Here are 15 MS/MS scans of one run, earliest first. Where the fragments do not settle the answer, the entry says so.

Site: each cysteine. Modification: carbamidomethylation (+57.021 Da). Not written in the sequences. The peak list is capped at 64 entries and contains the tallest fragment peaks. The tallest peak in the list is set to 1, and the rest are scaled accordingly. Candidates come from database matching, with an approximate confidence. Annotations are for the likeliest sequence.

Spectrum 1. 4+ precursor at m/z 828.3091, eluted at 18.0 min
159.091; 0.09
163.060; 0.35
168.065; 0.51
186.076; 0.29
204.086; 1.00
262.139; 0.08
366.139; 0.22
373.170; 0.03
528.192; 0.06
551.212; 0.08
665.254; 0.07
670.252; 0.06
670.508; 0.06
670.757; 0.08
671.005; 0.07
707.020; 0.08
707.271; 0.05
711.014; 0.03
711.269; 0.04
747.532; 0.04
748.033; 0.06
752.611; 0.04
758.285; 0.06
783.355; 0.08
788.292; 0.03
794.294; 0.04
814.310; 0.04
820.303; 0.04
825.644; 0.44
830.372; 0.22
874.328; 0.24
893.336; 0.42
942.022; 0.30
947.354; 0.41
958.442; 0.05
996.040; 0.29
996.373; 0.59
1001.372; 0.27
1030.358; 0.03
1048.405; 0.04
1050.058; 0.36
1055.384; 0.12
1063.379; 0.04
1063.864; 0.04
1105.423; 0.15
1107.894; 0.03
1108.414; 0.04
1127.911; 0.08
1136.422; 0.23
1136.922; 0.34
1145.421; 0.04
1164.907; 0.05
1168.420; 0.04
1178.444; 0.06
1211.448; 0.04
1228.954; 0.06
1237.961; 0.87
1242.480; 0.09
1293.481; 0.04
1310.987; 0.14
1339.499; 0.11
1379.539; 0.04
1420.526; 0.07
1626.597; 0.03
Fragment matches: 159.091 [immonium W] | 168.065 [oxonium HexNAc-2H2O] | 186.076 [oxonium HexNAc-H2O] | 204.086 [oxonium HexNAc] | 262.139 [y2] | 366.139 [oxonium HexHexNAc] | 373.170 [y3-H2O] | 528.192 [oxonium Hex2HexNAc] | 551.212 [y4] | 665.254 [y5] | 670.252 [Y2⁴⁺] | 670.508 [Y2⁴⁺ isotope] | 670.757 [Y2⁴⁺ 2nd isotope] | 671.005 [Y2⁴⁺ 3rd isotope] | 825.644 [Y1³⁺] | 874.328 [Y1+Fuc³⁺] | 893.336 [Y2³⁺] | 942.022 [Y2+Fuc³⁺] | 947.354 [Y3³⁺] | 1001.372 [Y4³⁺] | 1030.358 [b8] | 1048.405 [y8] | 1055.384 [Y5³⁺] | 1105.423 [y9] | 1136.422 [Y0²⁺] | 1136.922 [Y0²⁺ isotope] | 1237.961 [Y1²⁺] | 1242.480 [y10] | 1310.987 [Y1+Fuc²⁺] | 1339.499 [Y2²⁺] | 1379.539 [y11] | 1420.526 [Y3²⁺] | 1626.597 [y13]
Putative peptide: WGQN(+1038.38)CSCHHGGYYNCEDK [90%]

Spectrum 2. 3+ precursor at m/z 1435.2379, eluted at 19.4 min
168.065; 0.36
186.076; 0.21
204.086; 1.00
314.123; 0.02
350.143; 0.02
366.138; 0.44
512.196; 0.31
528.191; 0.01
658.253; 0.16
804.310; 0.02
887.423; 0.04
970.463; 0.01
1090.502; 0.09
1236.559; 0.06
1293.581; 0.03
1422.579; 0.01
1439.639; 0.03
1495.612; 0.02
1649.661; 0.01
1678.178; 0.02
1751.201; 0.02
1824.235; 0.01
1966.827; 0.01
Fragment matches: no assignments
Putative peptide: no peptide assigned

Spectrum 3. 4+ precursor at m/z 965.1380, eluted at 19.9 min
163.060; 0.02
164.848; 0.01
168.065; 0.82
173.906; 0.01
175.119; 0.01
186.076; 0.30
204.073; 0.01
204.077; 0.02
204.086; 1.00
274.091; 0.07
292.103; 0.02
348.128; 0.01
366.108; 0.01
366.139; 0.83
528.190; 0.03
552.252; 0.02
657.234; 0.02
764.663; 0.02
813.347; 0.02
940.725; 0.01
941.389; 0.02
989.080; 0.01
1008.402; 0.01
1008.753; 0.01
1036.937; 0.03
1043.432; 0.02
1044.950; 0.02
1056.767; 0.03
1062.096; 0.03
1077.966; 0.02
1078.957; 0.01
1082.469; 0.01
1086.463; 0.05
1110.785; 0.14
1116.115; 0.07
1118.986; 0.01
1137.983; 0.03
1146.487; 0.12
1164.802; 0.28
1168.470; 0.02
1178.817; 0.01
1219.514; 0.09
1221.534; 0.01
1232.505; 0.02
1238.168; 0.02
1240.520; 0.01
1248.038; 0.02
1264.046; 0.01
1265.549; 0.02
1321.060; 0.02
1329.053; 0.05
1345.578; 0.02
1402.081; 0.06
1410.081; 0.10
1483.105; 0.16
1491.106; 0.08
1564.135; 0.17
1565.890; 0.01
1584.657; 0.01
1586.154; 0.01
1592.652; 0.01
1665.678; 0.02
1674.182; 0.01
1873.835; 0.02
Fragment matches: no assignments
Putative peptide: no reliable match

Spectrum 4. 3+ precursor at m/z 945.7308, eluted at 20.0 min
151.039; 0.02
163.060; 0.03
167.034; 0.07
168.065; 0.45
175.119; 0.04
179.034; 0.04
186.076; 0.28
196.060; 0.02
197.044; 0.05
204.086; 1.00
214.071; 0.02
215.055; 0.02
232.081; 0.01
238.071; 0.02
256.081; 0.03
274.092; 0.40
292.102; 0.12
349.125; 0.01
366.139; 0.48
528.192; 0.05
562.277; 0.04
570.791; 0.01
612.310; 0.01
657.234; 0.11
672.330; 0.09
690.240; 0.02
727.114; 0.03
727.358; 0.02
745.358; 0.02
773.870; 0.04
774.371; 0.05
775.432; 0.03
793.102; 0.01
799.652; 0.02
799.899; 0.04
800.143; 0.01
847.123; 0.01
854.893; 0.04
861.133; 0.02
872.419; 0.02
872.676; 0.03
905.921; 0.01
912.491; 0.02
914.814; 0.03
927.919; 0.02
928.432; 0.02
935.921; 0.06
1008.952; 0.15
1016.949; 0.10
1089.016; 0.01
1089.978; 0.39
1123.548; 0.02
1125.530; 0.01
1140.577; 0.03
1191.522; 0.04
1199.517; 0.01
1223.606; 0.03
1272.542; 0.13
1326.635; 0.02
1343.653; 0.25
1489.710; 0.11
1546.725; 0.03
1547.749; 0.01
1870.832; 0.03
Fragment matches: 168.065 [oxonium HexNAc-2H2O] | 175.119 [y1] | 186.076 [oxonium HexNAc-H2O] | 204.086 [oxonium HexNAc] | 274.092 [oxonium NeuAc-H2O] | 292.102 [oxonium NeuAc] | 349.125 [b3-NH3] | 366.139 [oxonium HexHexNAc] | 528.192 [oxonium Hex2HexNAc] | 570.791 [Y0²⁺] | 657.234 [oxonium HexHexNAcNeuAc] | 672.330 [Y1²⁺] | 745.358 [Y1+Fuc²⁺] | 773.870 [Y2²⁺] | 774.371 [Y2²⁺ isotope] | 775.432 [y7] | 854.893 [Y3²⁺] | 912.491 [y8] | 935.921 [Y4²⁺] | 1016.949 [Y5²⁺] | 1140.577 [Y0] | 1343.653 [Y1] | 1489.710 [Y1+Fuc] | 1546.725 [Y2] | 1870.832 [Y4]
Putative peptide: NN(+1694.60)HTASILDR [90%]

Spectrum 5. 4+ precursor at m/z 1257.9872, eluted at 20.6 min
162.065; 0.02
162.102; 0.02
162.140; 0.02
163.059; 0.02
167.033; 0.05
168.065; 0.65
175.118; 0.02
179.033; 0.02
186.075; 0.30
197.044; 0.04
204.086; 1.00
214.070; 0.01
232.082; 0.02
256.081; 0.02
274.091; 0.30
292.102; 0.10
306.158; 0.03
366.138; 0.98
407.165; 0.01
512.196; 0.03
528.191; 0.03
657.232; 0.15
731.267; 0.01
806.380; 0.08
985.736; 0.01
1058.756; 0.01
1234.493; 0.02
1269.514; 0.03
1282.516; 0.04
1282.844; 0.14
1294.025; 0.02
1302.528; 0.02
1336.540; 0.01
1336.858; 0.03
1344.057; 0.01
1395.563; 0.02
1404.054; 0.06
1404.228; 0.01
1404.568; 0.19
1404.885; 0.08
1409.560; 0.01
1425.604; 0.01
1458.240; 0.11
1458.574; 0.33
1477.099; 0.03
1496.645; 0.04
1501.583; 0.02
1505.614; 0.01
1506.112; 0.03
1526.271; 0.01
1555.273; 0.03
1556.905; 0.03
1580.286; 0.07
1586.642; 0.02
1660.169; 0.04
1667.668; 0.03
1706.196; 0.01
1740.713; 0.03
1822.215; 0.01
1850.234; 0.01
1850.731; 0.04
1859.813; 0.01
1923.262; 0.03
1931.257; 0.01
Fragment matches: 168.065 [oxonium HexNAc-2H2O] | 175.118 [y1] | 186.075 [oxonium HexNAc-H2O] | 204.086 [oxonium HexNAc] | 274.091 [oxonium NeuAc-H2O] | 292.102 [oxonium NeuAc] | 306.158 [y2] | 366.138 [oxonium HexHexNAc] | 512.196 [oxonium HexHexNAcFuc] | 528.191 [oxonium Hex2HexNAc] | 657.232 [oxonium HexHexNAcNeuAc] | 806.380 [y7] | 1269.514 [y11] | 1302.528 [Y0²⁺] | 1425.604 [y13] | 1477.099 [Y1+Fuc²⁺] | 1496.645 [y14] | 1505.614 [Y2²⁺] | 1506.112 [Y2²⁺ isotope] | 1586.642 [Y3²⁺] | 1667.668 [Y4²⁺]
Putative peptide: HSN(+2424.87)CTHQQDAGVTCSDGSNLEMR [90%]

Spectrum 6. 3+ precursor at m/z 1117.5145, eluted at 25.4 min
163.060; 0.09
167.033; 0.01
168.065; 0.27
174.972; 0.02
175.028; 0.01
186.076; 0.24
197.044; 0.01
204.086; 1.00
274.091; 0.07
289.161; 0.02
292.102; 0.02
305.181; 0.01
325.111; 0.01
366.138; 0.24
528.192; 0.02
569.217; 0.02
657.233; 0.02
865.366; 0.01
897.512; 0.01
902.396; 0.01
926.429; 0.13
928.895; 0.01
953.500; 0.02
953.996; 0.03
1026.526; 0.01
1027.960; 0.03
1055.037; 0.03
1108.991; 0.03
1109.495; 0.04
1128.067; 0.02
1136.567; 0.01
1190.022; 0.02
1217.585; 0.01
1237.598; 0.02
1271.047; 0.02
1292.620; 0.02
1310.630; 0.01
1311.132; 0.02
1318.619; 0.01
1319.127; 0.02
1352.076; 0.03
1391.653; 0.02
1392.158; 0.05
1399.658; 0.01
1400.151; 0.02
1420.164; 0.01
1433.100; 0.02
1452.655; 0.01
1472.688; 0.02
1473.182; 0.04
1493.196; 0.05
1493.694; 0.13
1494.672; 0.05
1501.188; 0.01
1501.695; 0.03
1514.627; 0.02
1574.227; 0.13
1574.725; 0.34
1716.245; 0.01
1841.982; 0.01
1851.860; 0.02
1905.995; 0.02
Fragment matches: no assignments
Putative peptide: unassigned

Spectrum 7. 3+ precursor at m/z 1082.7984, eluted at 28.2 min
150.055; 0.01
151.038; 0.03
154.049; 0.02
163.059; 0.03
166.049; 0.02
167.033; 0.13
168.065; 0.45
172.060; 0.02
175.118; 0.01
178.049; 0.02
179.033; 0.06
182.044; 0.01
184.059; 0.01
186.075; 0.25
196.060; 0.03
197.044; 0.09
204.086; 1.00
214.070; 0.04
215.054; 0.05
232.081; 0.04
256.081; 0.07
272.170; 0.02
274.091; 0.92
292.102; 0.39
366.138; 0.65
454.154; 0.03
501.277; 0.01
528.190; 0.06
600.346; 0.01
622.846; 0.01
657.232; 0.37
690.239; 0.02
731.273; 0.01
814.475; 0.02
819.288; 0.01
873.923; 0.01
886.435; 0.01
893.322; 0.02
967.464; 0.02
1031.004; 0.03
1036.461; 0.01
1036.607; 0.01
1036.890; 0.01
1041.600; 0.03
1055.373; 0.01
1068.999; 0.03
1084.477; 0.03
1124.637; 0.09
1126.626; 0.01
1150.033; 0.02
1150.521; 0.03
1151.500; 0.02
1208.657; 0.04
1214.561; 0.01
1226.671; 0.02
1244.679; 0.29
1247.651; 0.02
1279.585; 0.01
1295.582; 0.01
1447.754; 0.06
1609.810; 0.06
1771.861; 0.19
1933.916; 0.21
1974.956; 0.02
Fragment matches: 168.065 [oxonium HexNAc-2H2O] | 175.118 [y1] | 186.075 [oxonium HexNAc-H2O] | 204.086 [oxonium HexNAc] | 272.170 [y2] | 274.091 [oxonium NeuAc-H2O] | 292.102 [oxonium NeuAc] | 366.138 [oxonium HexHexNAc] | 501.277 [y5] | 528.190 [oxonium Hex2HexNAc] | 600.346 [y6] | 622.846 [Y1²⁺] | 657.232 [oxonium HexHexNAcNeuAc] | 814.475 [y8] | 886.435 [Y4²⁺] | 967.464 [Y5²⁺] | 1041.600 [Y0] | 1244.679 [Y1] | 1447.754 [Y2] | 1609.810 [Y3] | 1771.861 [Y4] | 1933.916 [Y5]
Putative peptide: N(+2204.77)ITIVTGAPR [90%]

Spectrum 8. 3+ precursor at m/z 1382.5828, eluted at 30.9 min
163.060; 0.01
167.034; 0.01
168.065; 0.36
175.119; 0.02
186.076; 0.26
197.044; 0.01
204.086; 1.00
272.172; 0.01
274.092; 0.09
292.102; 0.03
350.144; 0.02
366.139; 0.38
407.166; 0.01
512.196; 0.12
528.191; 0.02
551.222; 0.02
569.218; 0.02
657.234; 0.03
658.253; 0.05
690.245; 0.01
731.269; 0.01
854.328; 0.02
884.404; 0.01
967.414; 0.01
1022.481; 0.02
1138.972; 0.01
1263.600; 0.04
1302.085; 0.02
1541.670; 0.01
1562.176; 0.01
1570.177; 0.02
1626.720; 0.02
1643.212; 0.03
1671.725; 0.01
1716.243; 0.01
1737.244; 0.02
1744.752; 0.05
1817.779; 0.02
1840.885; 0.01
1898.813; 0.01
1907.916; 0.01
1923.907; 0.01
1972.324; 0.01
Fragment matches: 168.065 [oxonium HexNAc-2H2O] | 175.119 [y1] | 186.076 [oxonium HexNAc-H2O] | 204.086 [oxonium HexNAc] | 274.092 [oxonium NeuAc-H2O] | 292.102 [oxonium NeuAc] | 366.139 [oxonium HexHexNAc] | 512.196 [oxonium HexHexNAcFuc] | 528.191 [oxonium Hex2HexNAc] | 551.222 [y4] | 657.234 [oxonium HexHexNAcNeuAc] | 854.328 [y7] | 967.414 [y8] | 1022.481 [Y1²⁺] | 1840.885 [Y0]
Putative peptide: YLPVN(+2303.84)SSLLTSDCSER isolated at M+1 [90%]

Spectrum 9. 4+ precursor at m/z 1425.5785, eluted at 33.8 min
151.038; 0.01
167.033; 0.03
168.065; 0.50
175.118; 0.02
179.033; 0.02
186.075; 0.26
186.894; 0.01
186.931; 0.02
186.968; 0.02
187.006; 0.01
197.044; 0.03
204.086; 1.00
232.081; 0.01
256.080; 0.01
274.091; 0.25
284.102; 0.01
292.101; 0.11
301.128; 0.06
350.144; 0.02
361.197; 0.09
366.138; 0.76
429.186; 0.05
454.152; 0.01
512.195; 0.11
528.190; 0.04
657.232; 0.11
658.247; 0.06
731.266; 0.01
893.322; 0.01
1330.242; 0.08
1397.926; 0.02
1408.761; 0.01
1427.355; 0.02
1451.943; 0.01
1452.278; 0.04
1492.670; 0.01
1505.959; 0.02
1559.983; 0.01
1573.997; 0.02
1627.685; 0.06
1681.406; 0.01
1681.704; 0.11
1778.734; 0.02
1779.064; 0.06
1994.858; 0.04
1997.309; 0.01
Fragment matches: no assignments
Putative peptide: none found

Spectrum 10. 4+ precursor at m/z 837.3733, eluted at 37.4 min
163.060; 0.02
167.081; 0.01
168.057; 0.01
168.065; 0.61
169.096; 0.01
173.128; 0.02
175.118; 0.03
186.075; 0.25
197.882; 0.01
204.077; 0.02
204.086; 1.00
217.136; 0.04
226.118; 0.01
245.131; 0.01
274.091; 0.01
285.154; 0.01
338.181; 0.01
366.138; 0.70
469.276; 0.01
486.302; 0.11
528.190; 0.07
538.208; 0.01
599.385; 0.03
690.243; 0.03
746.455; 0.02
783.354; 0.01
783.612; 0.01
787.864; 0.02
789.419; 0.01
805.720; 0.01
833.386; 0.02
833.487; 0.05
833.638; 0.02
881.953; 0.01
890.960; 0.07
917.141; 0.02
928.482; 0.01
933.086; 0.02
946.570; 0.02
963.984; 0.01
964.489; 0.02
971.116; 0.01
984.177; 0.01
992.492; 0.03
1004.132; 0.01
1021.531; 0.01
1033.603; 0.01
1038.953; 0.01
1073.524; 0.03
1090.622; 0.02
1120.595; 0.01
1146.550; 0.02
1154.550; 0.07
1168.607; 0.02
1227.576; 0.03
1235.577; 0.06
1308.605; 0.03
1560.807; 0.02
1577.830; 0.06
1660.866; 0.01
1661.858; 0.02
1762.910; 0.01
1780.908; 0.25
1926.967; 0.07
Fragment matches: 168.065 [oxonium HexNAc-2H2O] | 175.118 [y1] | 186.075 [oxonium HexNAc-H2O] | 204.086 [oxonium HexNAc] | 217.136 [a2] | 245.131 [b2] | 366.138 [oxonium HexHexNAc] | 469.276 [y4-NH3] | 486.302 [y4] | 528.190 [oxonium Hex2HexNAc] | 599.385 [y5] | 746.455 [y6] | 789.419 [Y0²⁺] | 833.487 [y7] | 890.960 [Y1²⁺] | 946.570 [y8] | 963.984 [Y1+Fuc²⁺] | 964.489 [Y1+Fuc²⁺ isotope] | 992.492 [Y2²⁺] | 1033.603 [y9] | 1073.524 [Y3²⁺] | 1090.622 [y10] | 1154.550 [Y4²⁺] | 1235.577 [Y5²⁺] | 1577.830 [Y0] | 1780.908 [Y1] | 1926.967 [Y1+Fuc]
Putative peptide: MIEN(+1768.64)GSLSFLPTLR [90%]

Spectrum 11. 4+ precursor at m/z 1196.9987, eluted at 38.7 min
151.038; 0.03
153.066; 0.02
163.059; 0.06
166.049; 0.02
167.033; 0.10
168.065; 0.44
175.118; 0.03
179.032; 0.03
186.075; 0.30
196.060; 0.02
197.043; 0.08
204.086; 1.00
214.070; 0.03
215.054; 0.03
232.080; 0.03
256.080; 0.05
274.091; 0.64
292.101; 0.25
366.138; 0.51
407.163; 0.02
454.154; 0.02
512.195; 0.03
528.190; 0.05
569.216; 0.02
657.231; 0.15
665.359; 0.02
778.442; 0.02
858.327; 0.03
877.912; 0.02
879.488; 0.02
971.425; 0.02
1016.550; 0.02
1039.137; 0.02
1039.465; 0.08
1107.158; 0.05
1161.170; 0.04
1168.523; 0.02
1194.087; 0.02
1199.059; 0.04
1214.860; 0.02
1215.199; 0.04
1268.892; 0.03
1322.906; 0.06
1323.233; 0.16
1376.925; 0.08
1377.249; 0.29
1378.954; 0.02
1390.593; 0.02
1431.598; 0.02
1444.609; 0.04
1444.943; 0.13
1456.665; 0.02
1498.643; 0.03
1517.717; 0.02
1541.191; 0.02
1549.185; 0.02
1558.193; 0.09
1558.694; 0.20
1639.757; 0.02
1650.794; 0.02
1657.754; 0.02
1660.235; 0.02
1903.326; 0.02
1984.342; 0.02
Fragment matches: 168.065 [oxonium HexNAc-2H2O] | 175.118 [y1] | 186.075 [oxonium HexNAc-H2O] | 204.086 [oxonium HexNAc] | 274.091 [oxonium NeuAc-H2O] | 292.101 [oxonium NeuAc] | 366.138 [oxonium HexHexNAc] | 528.190 [oxonium Hex2HexNAc] | 657.231 [oxonium HexHexNAcNeuAc] | 665.359 [y5] | 778.442 [y6] | 858.327 [b7] | 879.488 [y7] | 971.425 [b8] | 1016.550 [y8] | 1039.137 [Y1³⁺] | 1039.465 [Y1³⁺ isotope] | 1214.860 [Y4³⁺] | 1215.199 [Y4³⁺ isotope] | 1456.665 [Y0²⁺] | 1558.193 [Y1²⁺] | 1558.694 [Y1²⁺ isotope]
Putative peptide: DAQQDYHLEYAMENSTHTIIEFTR plus an N-glycan near 1873 Da; its composition is open [90%]

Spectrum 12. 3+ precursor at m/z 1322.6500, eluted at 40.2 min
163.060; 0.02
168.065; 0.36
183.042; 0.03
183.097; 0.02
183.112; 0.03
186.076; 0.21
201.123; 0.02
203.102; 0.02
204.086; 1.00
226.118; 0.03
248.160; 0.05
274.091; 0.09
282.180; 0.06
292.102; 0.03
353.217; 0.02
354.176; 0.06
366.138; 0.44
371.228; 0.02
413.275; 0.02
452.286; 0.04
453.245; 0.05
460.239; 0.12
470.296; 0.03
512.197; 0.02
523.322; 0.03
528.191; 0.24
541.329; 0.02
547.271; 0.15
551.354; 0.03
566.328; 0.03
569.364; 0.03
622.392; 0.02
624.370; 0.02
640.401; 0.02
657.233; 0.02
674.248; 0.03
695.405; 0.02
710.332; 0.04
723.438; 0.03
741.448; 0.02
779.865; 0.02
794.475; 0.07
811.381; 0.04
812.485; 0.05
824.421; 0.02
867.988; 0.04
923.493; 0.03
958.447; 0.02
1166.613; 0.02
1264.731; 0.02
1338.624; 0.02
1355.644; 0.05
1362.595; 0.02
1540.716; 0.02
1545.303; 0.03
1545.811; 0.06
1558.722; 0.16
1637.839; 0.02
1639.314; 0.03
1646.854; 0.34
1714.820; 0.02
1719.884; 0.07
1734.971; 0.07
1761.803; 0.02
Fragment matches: 168.065 [oxonium HexNAc-2H2O] | 183.112 [b2-H2O] | 186.076 [oxonium HexNAc-H2O] | 201.123 [b2] | 204.086 [oxonium HexNAc] | 226.118 [int(PQ)] | 248.160 [y2] | 282.180 [b3-H2O] | 353.217 [int(GVPV)] | 354.176 [int(PQQ)] | 366.138 [oxonium HexHexNAc] | 371.228 [int(TVLG)] | 413.275 [b4] | 452.286 [b5-H2O] | 453.245 [int(PQQV)] | 460.239 [y4] | 470.296 [b5] | 512.197 [oxonium HexHexNAcFuc] | 528.191 [oxonium Hex2HexNAc] | 547.271 [y5] | 551.354 [b6-H2O] | 566.328 [int(PQQVL)] | 569.364 [b6] | 622.392 [b7-H2O] | 640.401 [b7] | 710.332 [y6] | 723.438 [b8-H2O] | 741.448 [b8] | 794.475 [b9-H2O] | 811.381 [y7] | 812.485 [b9] | 958.447 [y8] | 1264.731 [b13] | 1338.624 [y12-NH3] | 1355.644 [y12] | 1545.303 [Y0²⁺] | 1545.811 [Y0²⁺ isotope] | 1646.854 [Y1²⁺] | 1719.884 [Y1+Fuc²⁺] | 1734.971 [b18]
Putative peptide: VTVLGVATAPQQVLSNGVPVSNFTYSPDTK carrying about 876 Da of N-glycan of unsettled composition [90%]

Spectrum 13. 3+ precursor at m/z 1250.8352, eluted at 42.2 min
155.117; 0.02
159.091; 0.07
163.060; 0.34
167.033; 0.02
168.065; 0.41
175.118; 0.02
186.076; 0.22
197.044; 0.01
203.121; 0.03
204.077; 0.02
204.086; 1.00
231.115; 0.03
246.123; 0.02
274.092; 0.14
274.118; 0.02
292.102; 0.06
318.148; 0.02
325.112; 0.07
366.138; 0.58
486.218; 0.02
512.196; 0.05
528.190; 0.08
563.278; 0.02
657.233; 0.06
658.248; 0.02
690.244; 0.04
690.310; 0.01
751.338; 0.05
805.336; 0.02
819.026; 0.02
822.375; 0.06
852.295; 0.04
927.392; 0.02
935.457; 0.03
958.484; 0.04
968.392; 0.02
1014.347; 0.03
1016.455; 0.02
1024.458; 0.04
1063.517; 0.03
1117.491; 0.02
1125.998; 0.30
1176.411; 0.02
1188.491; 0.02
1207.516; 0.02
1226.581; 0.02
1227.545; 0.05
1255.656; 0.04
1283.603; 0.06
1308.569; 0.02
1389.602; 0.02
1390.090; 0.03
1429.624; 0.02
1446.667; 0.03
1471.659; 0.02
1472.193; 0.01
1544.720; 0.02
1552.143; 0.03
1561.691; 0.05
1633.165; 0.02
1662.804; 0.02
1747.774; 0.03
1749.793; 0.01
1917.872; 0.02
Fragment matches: 159.091 [immonium W] | 168.065 [oxonium HexNAc-2H2O] | 175.118 [y1] | 186.076 [oxonium HexNAc-H2O] | 203.121 [a2] | 204.086 [oxonium HexNAc] | 231.115 [b2] | 246.123 [y4²⁺] | 274.118 [int(SW)] | 318.148 [b3] | 366.138 [oxonium HexHexNAc] | 486.218 [b4-H2O] | 528.190 [oxonium Hex2HexNAc] | 690.310 [b5] | 805.336 [b6] | 968.392 [b7] | 1024.458 [Y0²⁺] | 1063.517 [y10-NH3] | 1125.998 [Y1²⁺] | 1188.491 [b9] | 1226.581 [y11-NH3] | 1227.545 [Y2²⁺] | 1308.569 [Y3²⁺] | 1389.602 [Y4²⁺] | 1429.624 [b11] | 1544.720 [y13]
Putative peptide: VMSWWDYGYQIAGMANR plus an N-glycan near 1703 Da; its composition is open [90%]

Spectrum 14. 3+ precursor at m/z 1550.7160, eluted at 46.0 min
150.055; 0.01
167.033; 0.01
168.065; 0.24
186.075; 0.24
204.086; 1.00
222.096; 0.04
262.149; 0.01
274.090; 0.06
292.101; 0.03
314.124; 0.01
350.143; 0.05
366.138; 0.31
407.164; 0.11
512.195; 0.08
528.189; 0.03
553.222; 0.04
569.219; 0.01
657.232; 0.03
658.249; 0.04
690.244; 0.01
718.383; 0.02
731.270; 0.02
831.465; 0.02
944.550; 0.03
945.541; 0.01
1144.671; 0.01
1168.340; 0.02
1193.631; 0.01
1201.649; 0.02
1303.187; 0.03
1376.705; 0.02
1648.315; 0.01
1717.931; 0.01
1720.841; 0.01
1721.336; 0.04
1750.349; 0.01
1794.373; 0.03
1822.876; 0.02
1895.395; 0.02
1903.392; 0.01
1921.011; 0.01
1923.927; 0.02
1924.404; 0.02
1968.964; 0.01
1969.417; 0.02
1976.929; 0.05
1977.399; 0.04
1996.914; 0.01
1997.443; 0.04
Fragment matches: 168.065 [oxonium HexNAc-2H2O] | 186.075 [oxonium HexNAc-H2O] | 204.086 [oxonium HexNAc] | 262.149 [y2] | 274.090 [oxonium NeuAc-H2O] | 292.101 [oxonium NeuAc] | 366.138 [oxonium HexHexNAc] | 512.195 [oxonium HexHexNAcFuc] | 528.189 [oxonium Hex2HexNAc] | 657.232 [oxonium HexHexNAcNeuAc] | 718.383 [y6] | 831.465 [y7] | 944.550 [y8] | 1144.671 [y10] | 1201.649 [Y0²⁺] | 1303.187 [Y1²⁺] | 1717.931 [y16]
Putative peptide: LSLLEEPGNGTFTVILNQLTSR, glycosylated (about 2247 Da of glycan, composition uncertain), taking the precursor as the M+1 isotope peak [90%]

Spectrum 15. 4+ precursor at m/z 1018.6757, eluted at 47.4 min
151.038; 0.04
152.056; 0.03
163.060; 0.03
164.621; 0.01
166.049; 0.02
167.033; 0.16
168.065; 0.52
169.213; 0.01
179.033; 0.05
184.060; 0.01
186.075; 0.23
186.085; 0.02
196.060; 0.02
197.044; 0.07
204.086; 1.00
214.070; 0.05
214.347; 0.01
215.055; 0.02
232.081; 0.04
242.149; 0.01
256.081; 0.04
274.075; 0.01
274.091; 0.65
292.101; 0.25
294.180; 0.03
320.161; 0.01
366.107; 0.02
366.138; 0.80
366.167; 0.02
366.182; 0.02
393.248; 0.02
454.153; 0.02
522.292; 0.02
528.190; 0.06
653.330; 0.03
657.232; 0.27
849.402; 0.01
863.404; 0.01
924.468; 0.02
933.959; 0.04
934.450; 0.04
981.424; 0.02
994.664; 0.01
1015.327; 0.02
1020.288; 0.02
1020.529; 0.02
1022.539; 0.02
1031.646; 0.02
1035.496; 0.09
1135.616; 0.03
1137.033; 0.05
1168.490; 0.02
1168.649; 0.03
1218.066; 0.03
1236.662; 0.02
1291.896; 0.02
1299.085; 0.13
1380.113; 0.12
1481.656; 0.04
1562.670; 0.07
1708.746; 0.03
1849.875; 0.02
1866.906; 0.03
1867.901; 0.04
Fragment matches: 168.065 [oxonium HexNAc-2H2O] | 186.075 [oxonium HexNAc-H2O] | 204.086 [oxonium HexNAc] | 242.149 [b3] | 274.091 [oxonium NeuAc-H2O] | 292.101 [oxonium NeuAc] | 294.180 [y2] | 366.138 [oxonium HexHexNAc] | 393.248 [y3] | 522.292 [y4] | 528.190 [oxonium Hex2HexNAc] | 653.330 [y5] | 657.232 [oxonium HexHexNAcNeuAc] | 933.959 [Y0²⁺] | 1022.539 [y8] | 1035.496 [Y1²⁺] | 1135.616 [y9] | 1137.033 [Y2²⁺] | 1218.066 [Y3²⁺] | 1236.662 [y10] | 1299.085 [Y4²⁺] | 1380.113 [Y5²⁺] | 1866.906 [Y0] | 1867.901 [Y0 isotope]
Putative peptide: LGACN(+2204.77)DTLQQLMEVFK [90%]

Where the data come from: Proteolysis: trypsin. The spectra were recorded with HCD fragmentation.